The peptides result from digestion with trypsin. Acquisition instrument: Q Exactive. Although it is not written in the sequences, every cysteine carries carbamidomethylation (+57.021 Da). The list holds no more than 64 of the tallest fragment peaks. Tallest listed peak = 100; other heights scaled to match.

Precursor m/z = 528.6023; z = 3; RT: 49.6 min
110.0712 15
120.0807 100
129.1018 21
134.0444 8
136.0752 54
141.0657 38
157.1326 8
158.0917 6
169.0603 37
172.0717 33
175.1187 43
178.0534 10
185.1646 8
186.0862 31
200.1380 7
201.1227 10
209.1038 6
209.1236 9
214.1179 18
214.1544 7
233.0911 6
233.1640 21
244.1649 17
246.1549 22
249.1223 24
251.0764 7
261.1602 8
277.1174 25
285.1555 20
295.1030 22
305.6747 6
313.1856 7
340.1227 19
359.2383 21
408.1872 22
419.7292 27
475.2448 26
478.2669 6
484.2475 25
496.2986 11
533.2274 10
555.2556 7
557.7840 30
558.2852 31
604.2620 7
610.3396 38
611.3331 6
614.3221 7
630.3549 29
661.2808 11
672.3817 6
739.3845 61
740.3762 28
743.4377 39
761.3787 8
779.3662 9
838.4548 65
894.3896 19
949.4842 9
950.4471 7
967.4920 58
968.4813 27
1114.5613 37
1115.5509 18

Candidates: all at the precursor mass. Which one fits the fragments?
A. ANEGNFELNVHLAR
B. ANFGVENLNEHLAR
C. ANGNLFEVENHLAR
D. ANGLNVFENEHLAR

ANGNLFEVENHLAR (C). Matched b and y ions stand at 5 for A, 6 for B, 15 for C and 8 for D.

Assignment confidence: 99%
Peaks accounted for: 120.0807 [immonium F] | 838.4548 [y_7+] | 739.3845 [y_6+] | 967.4920 [y_8+] | 175.1187 [y_1+] | 610.3396 [y_5+] | 1114.5613 [y_9+] | 169.0603 [b_2-NH3+] | 172.0717 [internal-NG] | 186.0862 [b_2+] | 558.2852 [y_9++ isotope] | 557.7840 [y_9++] | 419.7292 [y_7++] | 475.2448 [y_8-H2O++] | 484.2475 [y_8++] | 277.1174 [internal-FE] | 249.1223 [internal-FE-CO] | 246.1549 [y_2+] | 359.2383 [y_3+] | 233.1640 [internal-LF-CO] | 285.1555 [internal-GNL] | 340.1227 [b_4-NH3+] | 110.0712 [immonium H] | 496.2986 [y_4+] | 949.4842 [y_8-H2O+] | 261.1602 [internal-LF] | 614.3221 [y_10++] | 158.0917 [a_2+] | 305.6747 [y_5++]